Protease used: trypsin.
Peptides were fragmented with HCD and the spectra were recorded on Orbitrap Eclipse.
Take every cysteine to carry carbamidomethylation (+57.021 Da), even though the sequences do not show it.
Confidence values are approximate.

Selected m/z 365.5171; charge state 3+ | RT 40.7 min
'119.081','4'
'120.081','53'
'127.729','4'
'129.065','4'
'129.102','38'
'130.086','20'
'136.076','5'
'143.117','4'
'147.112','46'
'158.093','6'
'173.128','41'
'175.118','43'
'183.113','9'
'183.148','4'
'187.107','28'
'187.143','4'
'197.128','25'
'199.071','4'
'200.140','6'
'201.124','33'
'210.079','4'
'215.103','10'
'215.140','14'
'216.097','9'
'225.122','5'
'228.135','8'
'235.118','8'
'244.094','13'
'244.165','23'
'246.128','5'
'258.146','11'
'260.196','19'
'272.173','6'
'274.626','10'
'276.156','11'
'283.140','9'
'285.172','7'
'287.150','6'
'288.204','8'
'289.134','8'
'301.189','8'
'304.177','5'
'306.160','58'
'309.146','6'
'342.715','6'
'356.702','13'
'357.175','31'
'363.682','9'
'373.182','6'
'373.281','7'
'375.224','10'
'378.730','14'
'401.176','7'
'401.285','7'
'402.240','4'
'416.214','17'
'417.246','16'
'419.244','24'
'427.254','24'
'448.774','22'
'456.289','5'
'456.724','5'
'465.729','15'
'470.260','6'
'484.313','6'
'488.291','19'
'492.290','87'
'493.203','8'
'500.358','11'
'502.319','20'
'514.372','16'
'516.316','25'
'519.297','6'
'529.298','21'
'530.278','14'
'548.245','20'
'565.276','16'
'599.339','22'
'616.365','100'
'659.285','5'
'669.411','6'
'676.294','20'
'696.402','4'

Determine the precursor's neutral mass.
The neutral mass is 1093.529 Da, from (m/z − 1.00728) × 3.

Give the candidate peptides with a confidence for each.
FREDQIMR - very high, 99%

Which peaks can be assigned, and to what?
imm(F) 120.081, y(1)-NH3 158.093, y(1) 175.118, b(4) 2+ 274.626, b(2)-NH3 287.150, y(2)-NH3 289.134, b(2) 304.177, y(2) 306.160, int. DQI 357.175, int. RED 401.176, y(3) 419.244, y(7)-NH3 2+ 465.729, y(4)-NH3 530.278, b(4) 548.245, b(5)-NH3 659.285, b(5) 676.294

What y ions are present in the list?
y1, y2 and y3.

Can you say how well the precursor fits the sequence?
Theoretical m/z = 365.5186, thus error = -4.0 ppm.

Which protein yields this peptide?
Kinesin-like protein KIF15 (H671_4g13212, A0A061I2E3), residues 516 to 523 (other genes whose proteins hold it: 2).

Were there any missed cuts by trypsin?
Cleavage did not occur after R2; the total is 1.